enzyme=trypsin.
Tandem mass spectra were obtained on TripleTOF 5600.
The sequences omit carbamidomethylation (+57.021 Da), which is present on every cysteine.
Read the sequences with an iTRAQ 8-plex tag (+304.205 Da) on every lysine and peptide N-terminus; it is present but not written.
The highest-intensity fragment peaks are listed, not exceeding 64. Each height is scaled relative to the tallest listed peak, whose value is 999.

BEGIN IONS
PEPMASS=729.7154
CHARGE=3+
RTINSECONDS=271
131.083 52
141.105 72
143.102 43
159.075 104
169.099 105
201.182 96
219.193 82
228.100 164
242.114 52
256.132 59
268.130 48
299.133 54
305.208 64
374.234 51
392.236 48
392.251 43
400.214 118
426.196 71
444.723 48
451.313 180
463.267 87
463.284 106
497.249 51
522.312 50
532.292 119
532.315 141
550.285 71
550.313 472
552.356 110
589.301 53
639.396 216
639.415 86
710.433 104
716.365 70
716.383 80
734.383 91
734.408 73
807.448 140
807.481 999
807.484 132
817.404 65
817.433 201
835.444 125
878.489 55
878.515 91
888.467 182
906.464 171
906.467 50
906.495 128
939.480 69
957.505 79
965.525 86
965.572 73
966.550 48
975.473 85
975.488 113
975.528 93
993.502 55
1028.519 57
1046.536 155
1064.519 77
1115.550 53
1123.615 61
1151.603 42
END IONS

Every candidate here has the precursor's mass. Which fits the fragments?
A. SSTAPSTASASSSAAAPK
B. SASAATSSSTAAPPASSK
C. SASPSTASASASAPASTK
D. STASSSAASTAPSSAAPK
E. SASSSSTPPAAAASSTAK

C fits best. Number of matched b and y ions: 3 for A, 4 for B, 16 for C, 2 for D and 5 for E.

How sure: confident, 99%
Fragment assignments: 392.251: b(1), 451.313: y(1), 463.284: b(2), 522.312: a(3), 550.313: b(3), 552.356: y(2), 639.396: y(3), 710.433: y(4), 716.383: b(5)-H2O, 734.408: b(5), 807.448: a(6), 807.484: y(5), 817.433: b(6)-H2O, 835.444: b(6), 878.489: a(7), 878.515: y(6), 888.467: b(7)-H2O, 906.495: b(7), 965.572: y(7), 975.488: b(8)-H2O, 993.502: b(8), 1046.536: b(9)-H2O, 1123.615: y(9), 1151.603: b(10)